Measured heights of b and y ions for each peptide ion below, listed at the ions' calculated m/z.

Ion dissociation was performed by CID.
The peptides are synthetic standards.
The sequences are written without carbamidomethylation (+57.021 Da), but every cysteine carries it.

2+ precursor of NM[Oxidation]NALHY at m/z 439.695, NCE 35
182.08 28 y1
252.13 2 y4^2+
262.09 50 b2
319.14 38 y2
349.16 47 b6^2+
376.13 8 b3
382.67 37 y6^2+
432.22 31 y3
447.17 12 b4
503.26 38 y4
560.25 20 b5
617.30 100 y5
697.31 19 b6
764.34 3 y6

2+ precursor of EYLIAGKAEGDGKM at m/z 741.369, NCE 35
278.15 2 y2
293.11 25 b2
335.17 20 y3
388.22 22 b7^2+
406.20 29 b3
418.20 1 y8^2+
450.20 3 y4
482.23 5 y10^2+
488.26 1 b9^2+
507.22 18 y5
516.77 1 b10^2+
519.28 8 b4
538.77 13 y11^2+
574.29 2 b11^2+
590.32 7 b5
595.32 24 y12^2+
602.80 5 b12^2+
636.27 10 y6
647.34 6 b6
666.84 15 b13^2+
676.85 12 y13^2+
707.30 23 y7
775.43 4 b7
835.40 11 y8
846.47 10 b8
892.42 66 y9
963.46 100 y10
975.51 21 b9
1032.54 3 b10
1076.54 43 y11
1147.56 36 b11
1189.62 11 y12
1204.58 7 b12
1332.68 2 b13

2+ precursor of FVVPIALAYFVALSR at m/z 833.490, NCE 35
247.14 5 b2
262.15 2 y2
346.21 9 b3
375.24 5 y3
428.24 1 y7^2+
443.27 1 b4
446.27 11 y4
545.34 7 y5
555.82 1 y10^2+
556.35 2 b5
627.39 7 b6
660.89 100 y12^2+
692.41 9 y6
710.42 36 y13^2+
740.47 9 b7
811.51 21 b8
855.47 22 y7
926.51 20 y8
974.57 7 b9
1039.59 16 y9
1110.63 11 y10
1121.64 4 b10
1220.71 8 b11
1223.71 2 y11
1291.74 6 b12
1320.77 76 y12
1404.83 3 b13
1419.84 5 y13
1491.86 2 b14

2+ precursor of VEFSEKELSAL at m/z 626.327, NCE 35
203.14 13 y2
229.12 44 b2
290.17 17 y3
330.70 3 y6^2+
376.19 14 b3
403.26 5 y4
463.22 7 b4
481.75 5 b8^2+
512.27 29 y9^2+
525.26 15 b9^2+
532.30 9 y5
560.78 90 b10^2+
576.79 7 y10^2+
592.26 19 b5
660.39 24 y6
720.36 4 b6
789.44 15 y7
849.40 11 b7
876.47 38 y8
962.48 62 b8
1023.54 100 y9
1049.52 44 b9
1120.55 30 b10
1152.58 2 y10

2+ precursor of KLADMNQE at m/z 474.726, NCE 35
148.06 34 y1
242.19 14 b2
276.12 12 y2
313.22 41 b3
337.17 9 b6^2+
390.16 44 y3
401.20 38 b7^2+
428.25 47 b4
521.20 12 y4
559.29 59 b5
636.23 36 y5
673.33 28 b6
707.27 11 y6
801.39 100 b7
820.35 5 y7

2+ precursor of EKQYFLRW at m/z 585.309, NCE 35
205.10 11 y1
258.14 9 b2
311.18 1 y4^2+
361.20 43 y2
386.20 28 b3
392.71 2 y5^2+
456.74 5 y6^2+
474.28 81 y3
483.26 42 b7^2+
520.79 38 y7^2+
549.27 7 b4
621.35 62 y4
696.34 4 b5
784.41 92 y5
809.42 5 b6
912.47 100 y6
965.52 9 b7

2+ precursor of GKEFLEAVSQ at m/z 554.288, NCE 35
186.12 2 b2
234.11 65 y2
315.17 2 b3
333.18 10 y3
404.21 41 y4
437.74 2 b8^2+
462.23 14 b4
481.25 11 b9^2+
525.78 4 y9^2+
533.26 36 y5
575.32 38 b5
646.34 10 y6
704.36 52 b6
775.40 19 b7
793.41 2 y7
874.47 100 b8
922.45 35 y8
961.50 55 b9

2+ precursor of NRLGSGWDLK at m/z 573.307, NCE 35
260.20 37 y2
271.15 3 b2
375.22 3 y3
384.24 1 b3
441.26 2 b4
443.71 3 b8^2+
500.25 2 b9^2+
516.29 2 y9^2+
528.29 2 b5
705.36 2 y6
762.38 3 y7
771.39 5 b7
875.46 5 y8
886.42 100 b8
999.50 22 b9

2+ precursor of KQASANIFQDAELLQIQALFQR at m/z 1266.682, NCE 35
450.25 16 y3
486.27 5 b5
563.33 14 y4
587.80 3 b11^2+
600.31 5 b6
634.37 24 y5
652.32 5 b12^2+
713.39 27 b7
715.41 3 y12^2+
762.43 52 y6
829.43 3 b15^2+
860.46 17 b8
875.51 75 y7
885.97 3 b16^2+
967.03 5 y16^2+
985.52 8 b18^2+
988.52 27 b9
1003.57 97 y8
1024.05 6 y17^2+
1103.09 13 y19^2+
1103.55 86 b10
1115.60 5 b20^2+
1116.65 73 y9
1138.61 11 y20^2+
1174.59 16 b11
1179.63 5 b21^2+
1202.63 17 y21^2+
1229.74 54 y10
1303.63 16 b12
1358.78 24 y11
1416.71 25 b13
1429.82 100 y12
1529.80 25 b14
1544.84 36 y13
1657.85 14 b15
1672.90 30 y14
1770.94 19 b16
1819.97 49 y15
1899.00 8 b17
1933.05 10 y16